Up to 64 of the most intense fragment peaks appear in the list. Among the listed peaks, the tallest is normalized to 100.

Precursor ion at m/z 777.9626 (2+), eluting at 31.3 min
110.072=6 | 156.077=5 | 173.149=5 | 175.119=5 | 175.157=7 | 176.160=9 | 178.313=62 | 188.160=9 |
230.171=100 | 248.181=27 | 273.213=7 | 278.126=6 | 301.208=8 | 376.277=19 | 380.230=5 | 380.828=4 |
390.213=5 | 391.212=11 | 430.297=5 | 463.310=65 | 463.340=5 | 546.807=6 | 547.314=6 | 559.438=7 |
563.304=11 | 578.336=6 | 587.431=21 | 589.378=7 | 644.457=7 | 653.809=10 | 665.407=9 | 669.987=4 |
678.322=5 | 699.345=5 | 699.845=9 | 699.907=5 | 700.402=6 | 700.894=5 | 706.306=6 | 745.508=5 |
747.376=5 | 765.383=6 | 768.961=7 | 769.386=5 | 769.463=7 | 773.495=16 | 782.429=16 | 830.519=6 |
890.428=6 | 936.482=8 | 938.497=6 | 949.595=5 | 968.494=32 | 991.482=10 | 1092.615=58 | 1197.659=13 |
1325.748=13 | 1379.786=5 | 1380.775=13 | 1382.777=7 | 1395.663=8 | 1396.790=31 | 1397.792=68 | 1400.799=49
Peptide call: [TMT6plex]-K[TMT6plex]GEGFN[Deamidated]SK[TMT6plex] (99%)
Molecular formula: C61[13C]12H118N13[15N]3O20
Calculated mass: 1553.9022 Da
Mass error: +5.4 ppm
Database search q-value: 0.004
Identified fragments: cleaved tag at 230.171, y2 at 463.310, b6 at 1092.615, y7 at 968.494, b1 at 587.431, y1 at 376.277, b3 at 773.495, y5 at 782.429, a1 at 559.438, prec-H2O++ isotope at 769.463, prec-H2O++ at 768.961, b2 at 644.457, b4 at 830.519, y3 at 578.336, b6++ isotope at 547.314, b6++ at 546.807, a3 at 745.508

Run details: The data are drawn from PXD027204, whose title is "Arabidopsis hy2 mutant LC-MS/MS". Source species: Arabidopsis thaliana. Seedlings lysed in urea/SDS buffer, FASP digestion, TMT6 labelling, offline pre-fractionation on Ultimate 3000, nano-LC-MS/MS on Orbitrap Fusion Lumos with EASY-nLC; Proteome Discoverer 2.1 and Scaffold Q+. Sample conditions: strain: Col-4; material: seedlings; genotype: wild type; medium: half-strength Murashige and Skoog, 1% sucrose, agar; fraction: 5. The digest was prepared with trypsin. Run on Orbitrap Fusion Lumos, fragmented with HCD.